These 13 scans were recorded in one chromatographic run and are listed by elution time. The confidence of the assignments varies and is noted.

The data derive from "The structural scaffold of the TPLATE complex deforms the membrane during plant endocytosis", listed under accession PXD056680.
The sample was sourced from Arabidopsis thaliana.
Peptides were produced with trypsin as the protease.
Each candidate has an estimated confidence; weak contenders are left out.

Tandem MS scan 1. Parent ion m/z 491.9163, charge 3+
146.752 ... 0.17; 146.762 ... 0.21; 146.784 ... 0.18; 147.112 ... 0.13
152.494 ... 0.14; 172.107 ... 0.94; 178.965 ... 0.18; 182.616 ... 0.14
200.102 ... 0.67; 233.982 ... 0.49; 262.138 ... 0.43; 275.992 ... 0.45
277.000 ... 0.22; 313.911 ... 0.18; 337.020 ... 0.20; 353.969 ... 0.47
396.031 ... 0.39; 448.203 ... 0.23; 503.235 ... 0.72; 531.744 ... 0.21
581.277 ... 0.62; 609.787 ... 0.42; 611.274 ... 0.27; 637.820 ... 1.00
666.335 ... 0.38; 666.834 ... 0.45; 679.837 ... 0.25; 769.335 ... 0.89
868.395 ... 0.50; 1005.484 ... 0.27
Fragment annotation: 147.112 = y1 +K; 262.138 = y2 +D; 448.203 = y4 +GE; 611.274 = y5 +Y; 769.335 = y7 +SA; 868.395 = y8 +V; 503.235 = y9^2 +H; 581.277 = y11^2 +GV; 637.820 = y12^2 +L; 200.102 = b2 +[Carbamidomethyl]-AA; 172.107 = a2
ID: [Carbamidomethyl]-AALGVHVSAYGEDK
Reliability: medium, 65%

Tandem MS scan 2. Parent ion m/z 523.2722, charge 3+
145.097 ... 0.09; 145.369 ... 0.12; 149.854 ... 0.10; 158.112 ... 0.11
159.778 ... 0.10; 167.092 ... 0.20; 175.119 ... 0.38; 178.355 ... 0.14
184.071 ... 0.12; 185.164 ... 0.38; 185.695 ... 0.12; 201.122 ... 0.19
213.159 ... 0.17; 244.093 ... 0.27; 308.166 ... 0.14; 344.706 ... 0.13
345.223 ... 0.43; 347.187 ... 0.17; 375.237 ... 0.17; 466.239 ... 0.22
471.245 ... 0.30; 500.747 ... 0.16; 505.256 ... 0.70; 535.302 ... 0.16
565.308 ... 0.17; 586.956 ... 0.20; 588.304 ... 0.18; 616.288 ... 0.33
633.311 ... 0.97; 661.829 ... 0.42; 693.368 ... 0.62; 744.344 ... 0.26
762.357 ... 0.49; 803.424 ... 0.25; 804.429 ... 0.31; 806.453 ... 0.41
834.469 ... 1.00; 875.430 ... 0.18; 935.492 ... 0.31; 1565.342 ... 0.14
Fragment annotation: 175.119 = y1 +R; 345.223 = y3 +GL; 505.256 = y4 +C[Carbamidomethyl]; 633.311 = y5 +Q; 762.357 = y6 +E; 875.430 = y7 +L; 466.239 = b4; 565.308 = b5 +V; 693.368 = b6 +Q; 347.187 = b6^2; 806.453 = b7 +L; 935.492 = b8 +E; 616.288 = y5-NH3; 744.344 = y6-H2O
ID: SALH[Carbamidomethyl]VQLEQC[Carbamidomethyl]GLR
Reliability: low, 55%
Alternatives: [Carbamidomethyl]-SALHVQLEQC[Carbamidomethyl]GLR (very low, 15%)
These differ only in where the modification sits.

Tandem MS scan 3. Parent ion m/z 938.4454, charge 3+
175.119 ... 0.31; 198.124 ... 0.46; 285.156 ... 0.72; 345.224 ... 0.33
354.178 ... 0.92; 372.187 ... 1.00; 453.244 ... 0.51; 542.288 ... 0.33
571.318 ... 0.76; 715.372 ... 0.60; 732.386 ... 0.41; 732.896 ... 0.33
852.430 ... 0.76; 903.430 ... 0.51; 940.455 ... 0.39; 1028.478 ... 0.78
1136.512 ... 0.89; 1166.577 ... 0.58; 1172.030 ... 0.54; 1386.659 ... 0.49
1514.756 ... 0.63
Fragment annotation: 175.119 = y1 +R; 345.224 = y3 +AV; 571.318 = y5 +PE; 715.372 = y7 +GS; 852.430 = y8 +H; 1166.577 = y11 +QVS; 1386.659 = y13 +GY; 903.430 = y18^2; 1028.478 = y20^2 +SY; 1136.512 = y22^2 +SE; 1172.030 = y23^2 +A; 285.156 = b2 +[Carbamidomethyl]-LN; 372.187 = b3 +S; 542.288 = b5 +VA; 354.178 = b3-H2O; 453.244 = b4-H2O
ID: [Carbamidomethyl]-LNSVASESYGSFGAGYQVSHGSPEAVR
Reliability: medium, 75%

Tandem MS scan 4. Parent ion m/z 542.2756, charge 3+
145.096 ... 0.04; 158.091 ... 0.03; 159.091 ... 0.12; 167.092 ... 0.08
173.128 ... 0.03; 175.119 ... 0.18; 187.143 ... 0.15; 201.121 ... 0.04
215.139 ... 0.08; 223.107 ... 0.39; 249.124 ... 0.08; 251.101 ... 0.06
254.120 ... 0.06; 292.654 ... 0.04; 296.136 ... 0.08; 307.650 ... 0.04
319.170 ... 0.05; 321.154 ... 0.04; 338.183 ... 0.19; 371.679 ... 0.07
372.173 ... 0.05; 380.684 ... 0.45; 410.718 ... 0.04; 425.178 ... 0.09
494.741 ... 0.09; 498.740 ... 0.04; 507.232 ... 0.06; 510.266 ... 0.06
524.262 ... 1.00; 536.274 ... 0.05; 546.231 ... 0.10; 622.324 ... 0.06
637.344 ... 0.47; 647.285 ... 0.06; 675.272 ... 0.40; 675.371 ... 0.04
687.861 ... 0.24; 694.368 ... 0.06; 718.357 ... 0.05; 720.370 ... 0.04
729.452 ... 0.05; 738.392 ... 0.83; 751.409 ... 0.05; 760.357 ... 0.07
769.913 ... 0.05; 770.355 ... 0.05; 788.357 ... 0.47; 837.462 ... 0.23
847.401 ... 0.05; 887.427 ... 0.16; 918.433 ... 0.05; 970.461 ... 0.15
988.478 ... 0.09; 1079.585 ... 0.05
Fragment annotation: 175.119 = y1 +R; 338.183 = y2 +Y; 524.262 = y3 +W; 637.344 = y4 +L; 738.392 = y5 +T; 837.462 = y6 +V; 1079.585 = y8 +EI; 687.861 = y10^2 +TH[Carbamidomethyl]; 251.101 = b2 +SY; 546.231 = b4 +TH[Carbamidomethyl]; 675.272 = b5 +E; 788.357 = b6 +I; 887.427 = b7 +V; 988.478 = b8 +T; 494.741 = b8^2; 158.091 = y1-NH3; 321.154 = y2-NH3; 507.232 = y3-NH3; 254.120 = y3-NH3^2; 410.718 = y6-NH3^2; 970.461 = b8-H2O; 223.107 = a2; 760.357 = a6; 536.274 = p-H2O^3; 187.143 = internal-TL-CO; 215.139 = internal-TL; 296.136 = internal-TH[Carbamidomethyl]; 425.178 = internal-TH[Carbamidomethyl]E; 159.091 = imm(W)
ID: SYTH[Carbamidomethyl]EIVTLWYR
Reliability: medium, 75%

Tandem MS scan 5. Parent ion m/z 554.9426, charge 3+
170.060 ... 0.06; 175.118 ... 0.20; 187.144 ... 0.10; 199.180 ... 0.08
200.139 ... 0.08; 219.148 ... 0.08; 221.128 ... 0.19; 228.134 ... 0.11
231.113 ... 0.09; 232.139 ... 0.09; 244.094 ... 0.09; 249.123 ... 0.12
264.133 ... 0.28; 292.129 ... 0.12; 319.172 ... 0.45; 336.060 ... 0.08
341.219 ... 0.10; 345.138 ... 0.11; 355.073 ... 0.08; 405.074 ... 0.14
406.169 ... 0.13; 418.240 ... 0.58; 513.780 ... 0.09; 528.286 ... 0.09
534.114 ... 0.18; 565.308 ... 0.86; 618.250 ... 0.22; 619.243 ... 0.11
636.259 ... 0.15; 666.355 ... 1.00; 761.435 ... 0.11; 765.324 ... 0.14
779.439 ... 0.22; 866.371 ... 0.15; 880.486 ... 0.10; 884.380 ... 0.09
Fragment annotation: 175.118 = y1 +R; 232.139 = y2 +G; 319.172 = y3 +S; 418.240 = y4 +V; 565.308 = y5 +F; 666.355 = y6 +T; 779.439 = y7 +L; 880.486 = y8 +T; 292.129 = b2 +[Carbamidomethyl]-AY; 406.169 = b3 +N; 636.259 = b5 +ET; 884.380 = b7 +FT; 761.435 = y7-H2O; 618.250 = b5-H2O; 765.324 = b6-H2O; 866.371 = b7-H2O; 264.133 = a2; 221.128 = internal-TF-CO; 231.113 = internal-TF-H2O; 244.094 = internal-NE; 249.123 = internal-TF; 345.138 = internal-NET
ID: [Carbamidomethyl]-AYNETFTLTFVSGR
Reliability: medium, 70%

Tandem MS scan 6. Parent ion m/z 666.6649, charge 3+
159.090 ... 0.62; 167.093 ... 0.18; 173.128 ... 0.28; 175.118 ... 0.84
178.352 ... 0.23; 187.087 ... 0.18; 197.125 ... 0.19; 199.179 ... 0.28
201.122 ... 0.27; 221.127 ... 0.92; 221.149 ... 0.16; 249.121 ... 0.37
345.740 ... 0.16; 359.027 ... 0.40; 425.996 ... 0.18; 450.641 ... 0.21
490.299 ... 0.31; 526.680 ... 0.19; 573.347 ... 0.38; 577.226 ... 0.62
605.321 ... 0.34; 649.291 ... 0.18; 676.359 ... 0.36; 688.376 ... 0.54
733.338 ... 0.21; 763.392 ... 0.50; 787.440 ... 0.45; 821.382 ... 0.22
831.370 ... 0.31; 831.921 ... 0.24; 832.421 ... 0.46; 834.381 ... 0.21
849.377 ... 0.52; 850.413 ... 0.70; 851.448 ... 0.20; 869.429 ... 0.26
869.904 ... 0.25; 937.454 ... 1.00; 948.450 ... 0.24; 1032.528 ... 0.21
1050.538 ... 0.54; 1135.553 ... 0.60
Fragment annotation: 175.118 = y1 +R; 490.299 = y4 +TTI; 605.321 = y5 +D; 676.359 = y6 +A; 763.392 = y7 +S; 850.413 = y8 +S; 937.454 = y9 +S; 1050.538 = y10 +L; 831.921 = y16^2; 249.121 = b2 +TF; 849.377 = b8; 948.450 = b9 +V; 832.421 = y8-H2O; 1032.528 = y10-H2O; 831.370 = b8-H2O; 221.127 = a2; 821.382 = a8; 173.128 = internal-LS-CO; 201.122 = internal-LS
ID: TFSPPGDFVLSSSADTTIR
Reliability: high, 99%
Calculated monoisotopic mass: 1996.9742 Da
Mass error: -0.7 ppm
Bonds covered: 11 of 18
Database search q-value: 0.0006

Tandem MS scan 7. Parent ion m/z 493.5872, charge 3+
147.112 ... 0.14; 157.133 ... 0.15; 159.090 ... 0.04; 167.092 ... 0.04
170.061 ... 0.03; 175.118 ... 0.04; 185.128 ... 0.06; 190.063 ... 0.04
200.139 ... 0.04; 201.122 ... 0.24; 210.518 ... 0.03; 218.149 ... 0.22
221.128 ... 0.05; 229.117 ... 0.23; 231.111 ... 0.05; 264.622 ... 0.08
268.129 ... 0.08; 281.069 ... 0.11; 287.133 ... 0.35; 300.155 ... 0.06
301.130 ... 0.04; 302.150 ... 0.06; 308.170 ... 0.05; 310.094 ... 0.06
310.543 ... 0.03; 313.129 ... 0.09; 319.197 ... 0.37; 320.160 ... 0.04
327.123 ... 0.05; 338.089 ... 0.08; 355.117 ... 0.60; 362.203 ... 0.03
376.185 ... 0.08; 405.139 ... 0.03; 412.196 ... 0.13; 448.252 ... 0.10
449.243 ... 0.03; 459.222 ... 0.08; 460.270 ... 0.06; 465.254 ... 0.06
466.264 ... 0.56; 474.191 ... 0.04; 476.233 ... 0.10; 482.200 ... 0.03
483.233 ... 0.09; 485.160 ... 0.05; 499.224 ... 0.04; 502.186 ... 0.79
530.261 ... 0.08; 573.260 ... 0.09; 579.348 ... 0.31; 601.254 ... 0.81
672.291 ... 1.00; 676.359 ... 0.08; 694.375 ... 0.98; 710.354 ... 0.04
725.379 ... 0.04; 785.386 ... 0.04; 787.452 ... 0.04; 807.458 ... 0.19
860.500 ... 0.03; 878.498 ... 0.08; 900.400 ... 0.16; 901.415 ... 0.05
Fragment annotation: 147.112 = y1 +K; 218.149 = y2 +A; 319.197 = y3 +T; 466.264 = y4 +F; 579.348 = y5 +I; 694.375 = y6 +D; 807.458 = y7 +I; 878.498 = y8 +A; 355.117 = b2 +[Carbamidomethyl]-C[Carbamidomethyl]H; 502.186 = b3 +F; 601.254 = b4 +V; 301.130 = b4^2; 672.291 = b5 +A; 900.400 = b7 +ID; 200.139 = y2-H2O; 201.122 = y2-NH3; 448.252 = y4-H2O; 449.243 = y4-NH3; 676.359 = y6-H2O; 190.063 = a1; 327.123 = a2; 474.191 = a3; 573.260 = a4; 157.133 = internal-AI-CO; 185.128 = internal-AI; 229.117 = internal-ID; 300.155 = internal-AID; 302.150 = internal-FTA-H2O; 320.160 = internal-FTA; 362.203 = internal-IFT; 376.185 = internal-DIF
ID: [Carbamidomethyl]-C[Carbamidomethyl]HFVAIDIFTAK
Reliability: low, 50%
Alternatives: C[Carbamidomethyl]H[Carbamidomethyl]FVAIDIFTAK (very low, 25%)
These differ only in where the modification sits.

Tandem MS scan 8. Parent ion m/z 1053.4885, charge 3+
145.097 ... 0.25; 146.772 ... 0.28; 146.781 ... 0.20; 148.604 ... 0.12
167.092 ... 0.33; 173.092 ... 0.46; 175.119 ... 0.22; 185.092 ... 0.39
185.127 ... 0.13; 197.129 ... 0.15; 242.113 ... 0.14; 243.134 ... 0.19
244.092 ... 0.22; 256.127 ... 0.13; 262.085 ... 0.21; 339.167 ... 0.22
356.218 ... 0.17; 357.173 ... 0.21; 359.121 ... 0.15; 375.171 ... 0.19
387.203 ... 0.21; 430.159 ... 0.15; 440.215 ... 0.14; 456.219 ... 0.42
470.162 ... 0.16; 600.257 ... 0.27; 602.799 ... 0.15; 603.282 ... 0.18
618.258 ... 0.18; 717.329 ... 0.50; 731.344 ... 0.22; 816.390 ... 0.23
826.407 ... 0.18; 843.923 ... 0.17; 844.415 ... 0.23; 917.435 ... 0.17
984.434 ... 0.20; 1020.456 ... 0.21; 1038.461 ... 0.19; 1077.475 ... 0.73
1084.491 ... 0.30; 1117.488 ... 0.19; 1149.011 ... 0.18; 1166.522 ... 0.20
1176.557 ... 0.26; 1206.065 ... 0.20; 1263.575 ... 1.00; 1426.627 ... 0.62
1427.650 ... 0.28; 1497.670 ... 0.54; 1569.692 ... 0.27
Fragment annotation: 456.219 = y3 +H[Carbamidomethyl]DK; 603.282 = y4 +F; 717.329 = y5 +N; 816.390 = y6 +V; 917.435 = y7 +T; 1077.475 = y8 +C[Carbamidomethyl]; 1176.557 = y9 +V; 1263.575 = y10 +S; 1426.627 = y11 +Y; 1497.670 = y12 +A; 1084.491 = y18^2; 1149.011 = y19^2 +E; 173.092 = b2 +TA; 256.127 = b3-H2O; 357.173 = b4-H2O; 618.258 = b6-H2O; 731.344 = b7-H2O; 844.415 = b8-H2O; 145.097 = a2; 243.134 = internal-LE; 244.092 = internal-QD; 262.085 = internal-TC[Carbamidomethyl]; 356.218 = internal-LLE; 359.121 = internal-DNE; 375.171 = internal-TC[Carbamidomethyl]L; 387.203 = internal-C[Carbamidomethyl]LL
ID: TATTTC[Carbamidomethyl]LLELQDNEAAYSVC[Carbamidomethyl]TVNFH[Carbamidomethyl]DK
Reliability: medium, 65%
Alternatives: TATTTC[Carbamidomethyl]LLELQDNEAAYSVC[Carbamidomethyl]TVNFHD[Carbamidomethyl]K (very low, 5%)
These differ only in where the modification sits.

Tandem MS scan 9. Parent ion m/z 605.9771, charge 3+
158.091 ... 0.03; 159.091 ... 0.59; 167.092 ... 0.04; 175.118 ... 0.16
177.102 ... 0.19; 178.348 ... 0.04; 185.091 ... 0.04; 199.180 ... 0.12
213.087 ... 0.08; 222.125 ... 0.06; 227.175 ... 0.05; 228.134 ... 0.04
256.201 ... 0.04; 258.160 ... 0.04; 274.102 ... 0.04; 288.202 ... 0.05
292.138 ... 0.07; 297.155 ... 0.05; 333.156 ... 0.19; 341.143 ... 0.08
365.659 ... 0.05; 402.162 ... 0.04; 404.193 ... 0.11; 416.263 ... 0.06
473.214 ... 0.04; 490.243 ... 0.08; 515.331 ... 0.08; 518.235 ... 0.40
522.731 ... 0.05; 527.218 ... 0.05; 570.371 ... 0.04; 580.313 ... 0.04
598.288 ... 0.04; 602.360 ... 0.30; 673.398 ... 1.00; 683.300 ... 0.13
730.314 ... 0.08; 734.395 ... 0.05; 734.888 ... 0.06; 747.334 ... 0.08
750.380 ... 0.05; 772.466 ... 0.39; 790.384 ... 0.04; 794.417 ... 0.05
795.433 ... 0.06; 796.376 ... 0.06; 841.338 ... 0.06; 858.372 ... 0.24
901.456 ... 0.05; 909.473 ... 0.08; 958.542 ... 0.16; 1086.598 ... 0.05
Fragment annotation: 175.118 = y1 +R; 288.202 = y2 +L; 416.263 = y3 +Q; 515.331 = y4 +V; 602.360 = y5 +S; 673.398 = y6 +A; 772.466 = y7 +V; 958.542 = y8 +W; 1086.598 = y9 +Q; 333.156 = b2 +[Carbamidomethyl]-FQ; 404.193 = b3 +A; 518.235 = b4 +N; 730.314 = b6 +PD; 858.372 = b7 +Q; 158.091 = y1-NH3; 841.338 = b7-NH3; 177.102 = a1; 490.243 = a4; 185.091 = internal-PD-CO; 213.087 = internal-PD; 228.134 = internal-VQ; 341.143 = internal-PDQ; 159.091 = imm(W)
ID: [Carbamidomethyl]-FQANPDQWVASVQLR
Reliability: medium, 75%

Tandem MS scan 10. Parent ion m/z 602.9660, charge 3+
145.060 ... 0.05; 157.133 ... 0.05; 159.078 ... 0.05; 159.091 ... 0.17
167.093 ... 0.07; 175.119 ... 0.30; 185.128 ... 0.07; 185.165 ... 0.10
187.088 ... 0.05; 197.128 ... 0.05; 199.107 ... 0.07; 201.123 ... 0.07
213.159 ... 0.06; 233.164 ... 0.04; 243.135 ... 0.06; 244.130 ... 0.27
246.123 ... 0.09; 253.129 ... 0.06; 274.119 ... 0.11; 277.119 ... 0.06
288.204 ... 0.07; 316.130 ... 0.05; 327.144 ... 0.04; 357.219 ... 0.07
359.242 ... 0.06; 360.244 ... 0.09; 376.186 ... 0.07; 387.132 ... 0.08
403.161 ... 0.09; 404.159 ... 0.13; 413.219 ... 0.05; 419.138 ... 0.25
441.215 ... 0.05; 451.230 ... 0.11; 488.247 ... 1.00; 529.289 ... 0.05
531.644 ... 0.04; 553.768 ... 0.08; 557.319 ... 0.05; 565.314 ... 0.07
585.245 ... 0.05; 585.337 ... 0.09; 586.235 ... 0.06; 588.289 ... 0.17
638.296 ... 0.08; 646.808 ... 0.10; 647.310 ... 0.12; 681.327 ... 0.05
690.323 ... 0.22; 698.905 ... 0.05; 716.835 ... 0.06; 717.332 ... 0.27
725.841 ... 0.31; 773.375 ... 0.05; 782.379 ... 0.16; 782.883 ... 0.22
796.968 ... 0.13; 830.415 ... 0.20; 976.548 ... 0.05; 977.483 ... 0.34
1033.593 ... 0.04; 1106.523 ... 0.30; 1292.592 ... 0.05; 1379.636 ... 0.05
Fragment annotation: 175.119 = y1 +R; 451.230 = y3 +FE; 588.289 = y4 +H; 717.332 = y5 +E; 1106.523 = y8 +EFL; 553.768 = y8^2; 1292.592 = y9 +W; 646.808 = y9^2; 1379.636 = y10 +S; 690.323 = y10^2; 725.841 = y11^2 +A; 782.379 = y12^2 +I; 145.060 = b2 +SG; 244.130 = b3 +V; 357.219 = b4 +I; 830.415 = b8; 977.483 = b9 +F; 638.296 = y9-NH3^2; 681.327 = y10-H2O^2; 716.835 = y11-H2O^2; 773.375 = y12-H2O^2; 157.133 = internal-IA-CO; 159.078 = internal-AS; 185.128 = internal-IA; 185.165 = internal-VI-CO; 213.159 = internal-VI; 243.135 = internal-LE; 246.123 = internal-SW-CO; 274.119 = internal-SW; 277.119 = internal-EF; 316.130 = internal-WE; 403.161 = internal-SWE; 159.091 = imm(W); 647.310 = y9^2 iso1; 782.883 = y12^2 iso1
ID: SGVIASWEFLEHFER
Reliability: high, 99%
Calculated monoisotopic mass: 1805.8737 Da
Mass error: +1.4 ppm
Bonds covered: 12 of 14
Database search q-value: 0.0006

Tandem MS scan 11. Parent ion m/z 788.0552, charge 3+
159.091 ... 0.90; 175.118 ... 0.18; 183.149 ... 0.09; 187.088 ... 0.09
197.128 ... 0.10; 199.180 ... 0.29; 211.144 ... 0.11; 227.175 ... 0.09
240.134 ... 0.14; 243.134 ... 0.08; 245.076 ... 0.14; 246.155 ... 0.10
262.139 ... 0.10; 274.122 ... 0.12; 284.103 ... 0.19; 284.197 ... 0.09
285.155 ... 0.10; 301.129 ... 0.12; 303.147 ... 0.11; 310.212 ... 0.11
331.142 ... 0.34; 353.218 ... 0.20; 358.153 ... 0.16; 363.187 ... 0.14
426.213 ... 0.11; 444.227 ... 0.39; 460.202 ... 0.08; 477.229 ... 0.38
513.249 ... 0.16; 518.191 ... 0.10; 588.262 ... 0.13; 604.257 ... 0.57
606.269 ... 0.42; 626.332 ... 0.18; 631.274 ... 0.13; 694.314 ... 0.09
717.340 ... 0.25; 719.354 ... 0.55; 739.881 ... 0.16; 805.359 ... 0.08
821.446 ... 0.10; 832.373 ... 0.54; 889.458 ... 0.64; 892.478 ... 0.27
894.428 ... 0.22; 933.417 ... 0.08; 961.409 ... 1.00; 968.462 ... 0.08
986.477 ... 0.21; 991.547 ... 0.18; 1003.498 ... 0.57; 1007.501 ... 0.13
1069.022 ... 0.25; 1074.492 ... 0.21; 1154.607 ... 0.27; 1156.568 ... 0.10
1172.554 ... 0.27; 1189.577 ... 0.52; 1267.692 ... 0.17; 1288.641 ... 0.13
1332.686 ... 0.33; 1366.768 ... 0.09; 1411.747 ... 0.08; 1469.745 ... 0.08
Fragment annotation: 262.139 = y2 +DK; 363.187 = y3 +T; 477.229 = y4 +N; 606.269 = y5 +E; 719.354 = y6 +L; 889.458 = y8 +GL; 1003.498 = y9 +N; 1189.577 = y10 +W; 1288.641 = y11 +V; 331.142 = b2 +[Carbamidomethyl]-IC[Carbamidomethyl]; 444.227 = b3 +L; 604.257 = b4 +C[Carbamidomethyl]; 717.340 = b5 +L; 832.373 = b6 +D; 961.409 = b7 +E; 1074.492 = b8 +I; 460.202 = y4-NH3; 588.262 = y5-H2O; 986.477 = y9-NH3; 1172.554 = y10-NH3; 1007.501 = y17-H2O^2; 426.213 = b3-H2O; 303.147 = a2; 933.417 = a7; 199.180 = internal-LL-CO; 227.175 = internal-LL; 243.134 = internal-EI; 245.076 = internal-DE; 274.122 = internal-C[Carbamidomethyl]L; 284.197 = internal-GLL; 285.155 = internal-NGL; 301.129 = internal-WN; 518.191 = internal-C[Carbamidomethyl]LDE; 159.091 = imm(W)
ID: [Carbamidomethyl]-IC[Carbamidomethyl]LC[Carbamidomethyl]LDEIVWNGLLENTDK
Reliability: medium, 75%

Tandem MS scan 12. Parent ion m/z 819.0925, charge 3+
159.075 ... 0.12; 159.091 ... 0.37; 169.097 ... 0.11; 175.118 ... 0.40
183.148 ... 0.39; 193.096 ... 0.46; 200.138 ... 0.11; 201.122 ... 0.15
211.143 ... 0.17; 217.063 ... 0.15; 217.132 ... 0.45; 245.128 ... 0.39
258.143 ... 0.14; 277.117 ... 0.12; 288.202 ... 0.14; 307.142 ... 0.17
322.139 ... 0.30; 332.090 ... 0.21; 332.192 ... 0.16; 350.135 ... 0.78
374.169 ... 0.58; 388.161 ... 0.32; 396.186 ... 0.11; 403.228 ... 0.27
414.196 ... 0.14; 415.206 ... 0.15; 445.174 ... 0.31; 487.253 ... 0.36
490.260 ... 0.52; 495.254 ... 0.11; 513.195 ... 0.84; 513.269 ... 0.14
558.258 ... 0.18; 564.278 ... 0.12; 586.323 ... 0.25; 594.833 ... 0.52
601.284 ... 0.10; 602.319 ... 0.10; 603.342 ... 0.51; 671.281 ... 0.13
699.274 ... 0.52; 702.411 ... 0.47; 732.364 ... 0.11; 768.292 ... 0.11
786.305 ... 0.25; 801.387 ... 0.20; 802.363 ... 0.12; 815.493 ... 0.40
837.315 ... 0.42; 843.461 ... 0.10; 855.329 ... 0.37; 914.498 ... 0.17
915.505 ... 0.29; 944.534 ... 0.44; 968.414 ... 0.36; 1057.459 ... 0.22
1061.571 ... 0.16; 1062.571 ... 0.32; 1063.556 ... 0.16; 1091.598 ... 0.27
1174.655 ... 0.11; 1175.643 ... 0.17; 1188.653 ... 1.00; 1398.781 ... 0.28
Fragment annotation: 332.192 = y3 +GQK; 403.228 = y4 +A; 490.260 = y5 +S; 603.342 = y6 +L; 702.411 = y7 +V; 815.493 = y8 +I; 944.534 = y9 +E; 1091.598 = y10 +F; 1188.653 = y11 +P; 594.833 = y11^2; 1398.781 = y13 +PL; 350.135 = b2 +[Carbamidomethyl]-YE; 513.195 = b3 +Y; 699.274 = b4 +W; 786.305 = b5 +S; 1057.459 = b8 +SLA; 258.143 = y2-NH3; 586.323 = y6-NH3; 768.292 = b5-H2O; 855.329 = b6-H2O; 968.414 = b7-H2O; 193.096 = a1; 322.139 = a2; 671.281 = a4; 159.075 = internal-SA; 169.097 = internal-AP; 183.148 = internal-PL-CO; 201.122 = internal-SL; 211.143 = internal-PL; 217.132 = internal-PF-CO; 245.128 = internal-PF; 277.117 = internal-FE; 374.169 = internal-PFE; 487.253 = internal-LPFE; 159.091 = imm(W)
ID: [Carbamidomethyl]-YEYWSSLAPLPFEIVLSAGQK
Reliability: medium, 65%
Alternatives: YE[Carbamidomethyl]YWSSLAPLPFEIVLSAGQK (very low, 5%)
These differ only in where the modification sits.

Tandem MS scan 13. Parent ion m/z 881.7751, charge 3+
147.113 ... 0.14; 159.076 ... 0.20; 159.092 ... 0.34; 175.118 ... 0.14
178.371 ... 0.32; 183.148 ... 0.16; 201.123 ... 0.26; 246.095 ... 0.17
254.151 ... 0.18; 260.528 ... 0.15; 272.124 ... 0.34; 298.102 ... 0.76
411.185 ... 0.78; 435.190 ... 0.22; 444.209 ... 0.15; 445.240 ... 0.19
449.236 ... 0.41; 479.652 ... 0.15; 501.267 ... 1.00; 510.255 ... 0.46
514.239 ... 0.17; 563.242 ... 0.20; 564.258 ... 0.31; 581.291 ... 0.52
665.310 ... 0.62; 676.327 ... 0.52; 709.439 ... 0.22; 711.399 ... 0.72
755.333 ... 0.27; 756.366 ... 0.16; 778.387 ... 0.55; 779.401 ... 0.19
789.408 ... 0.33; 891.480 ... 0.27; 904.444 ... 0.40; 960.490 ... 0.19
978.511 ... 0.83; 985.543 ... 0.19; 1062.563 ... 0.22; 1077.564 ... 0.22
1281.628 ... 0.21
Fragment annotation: 147.113 = y1 +K; 449.236 = y5; 564.258 = y6 +D; 665.310 = y7 +T; 778.387 = y8 +L; 891.480 = y9 +L; 978.511 = y10 +S; 1077.564 = y11 +V; 272.124 = b2 +[Carbamidomethyl]-VD; 435.190 = b3 +Y; 563.242 = b4 +Q; 676.327 = b5 +L; 789.408 = b6 +I; 904.444 = b7 +D; 960.490 = y10-H2O; 159.076 = internal-GT; 201.123 = internal-SL
ID: [Carbamidomethyl]-VDYQLIDITEDGFVSLLTDSGGTK
Reliability: medium, 65%
Alternatives: VD[Carbamidomethyl]YQLIDITEDGFVSLLTDSGGTK (very low, 5%)
These differ only in where the modification sits.